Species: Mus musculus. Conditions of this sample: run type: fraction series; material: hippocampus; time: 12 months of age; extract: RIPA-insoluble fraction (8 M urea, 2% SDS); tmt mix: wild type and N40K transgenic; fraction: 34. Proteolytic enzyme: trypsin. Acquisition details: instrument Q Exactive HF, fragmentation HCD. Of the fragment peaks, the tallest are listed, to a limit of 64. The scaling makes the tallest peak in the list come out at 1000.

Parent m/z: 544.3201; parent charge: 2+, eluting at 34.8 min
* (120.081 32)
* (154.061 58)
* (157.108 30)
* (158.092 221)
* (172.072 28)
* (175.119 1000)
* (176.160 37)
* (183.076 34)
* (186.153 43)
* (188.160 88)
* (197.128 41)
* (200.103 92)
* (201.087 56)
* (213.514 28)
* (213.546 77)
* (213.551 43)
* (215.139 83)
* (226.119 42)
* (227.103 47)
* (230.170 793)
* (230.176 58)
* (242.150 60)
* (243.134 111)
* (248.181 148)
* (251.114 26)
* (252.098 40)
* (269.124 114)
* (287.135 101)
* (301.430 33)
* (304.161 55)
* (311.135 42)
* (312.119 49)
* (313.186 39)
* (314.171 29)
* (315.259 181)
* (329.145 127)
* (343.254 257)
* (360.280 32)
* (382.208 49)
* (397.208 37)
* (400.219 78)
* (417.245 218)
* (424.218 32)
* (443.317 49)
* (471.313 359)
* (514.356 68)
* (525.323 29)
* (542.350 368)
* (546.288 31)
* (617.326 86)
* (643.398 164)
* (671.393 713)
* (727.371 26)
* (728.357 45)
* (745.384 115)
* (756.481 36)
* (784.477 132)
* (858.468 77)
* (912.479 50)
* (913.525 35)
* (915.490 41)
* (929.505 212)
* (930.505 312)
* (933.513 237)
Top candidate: [+229.1629]-LQAELER
Certainty: likely
Could also be: [+229.1629]-IQAELER [unlikely]
Leucine and isoleucine cannot be told apart here.
Assigned peaks (best match):
* (120.081 32) n/a
* (154.061 58) n/a
* (157.108 30) y1-H2O
* (158.092 221) y1-NH3
* (172.072 28) n/a
* (175.119 1000) y1
* (176.160 37) n/a
* (183.076 34) internal-AE-H2O
* (186.153 43) n/a
* (188.160 88) n/a
* (197.128 41) n/a
* (200.103 92) internal-QA
* (201.087 56) internal-AE
* (213.514 28) n/a
* (213.546 77) n/a
* (213.551 43) n/a
* (215.139 83) internal-EL-CO
* (226.119 42) n/a
* (227.103 47) n/a
* (230.170 793) intact tag
* (230.176 58) n/a
* (242.150 60) n/a
* (243.134 111) internal-EL
* (248.181 148) n/a
* (251.114 26) n/a
* (252.098 40) n/a
* (269.124 114) n/a
* (287.135 101) y2-NH3
* (301.430 33) n/a
* (304.161 55) y2
* (311.135 42) internal-QAE-H2O
* (312.119 49) n/a
* (313.186 39) n/a
* (314.171 29) internal-AEL
* (315.259 181) a1
* (329.145 127) internal-QAE
* (343.254 257) b1
* (360.280 32) n/a
* (382.208 49) n/a
* (397.208 37) n/a
* (400.219 78) y3-NH3
* (417.245 218) y3
* (424.218 32) n/a
* (443.317 49) a2
* (471.313 359) b2
* (514.356 68) a3
* (525.323 29) b3-NH3
* (542.350 368) b3
* (546.288 31) y4
* (617.326 86) y5
* (643.398 164) a4
* (671.393 713) b4
* (727.371 26) y6-H2O
* (728.357 45) y6-NH3
* (745.384 115) y6
* (756.481 36) a5
* (784.477 132) b5
* (858.468 77) n/a
* (912.479 50) n/a
* (913.525 35) b6
* (915.490 41) n/a
* (929.505 212) n/a
* (930.505 312) n/a
* (933.513 237) n/a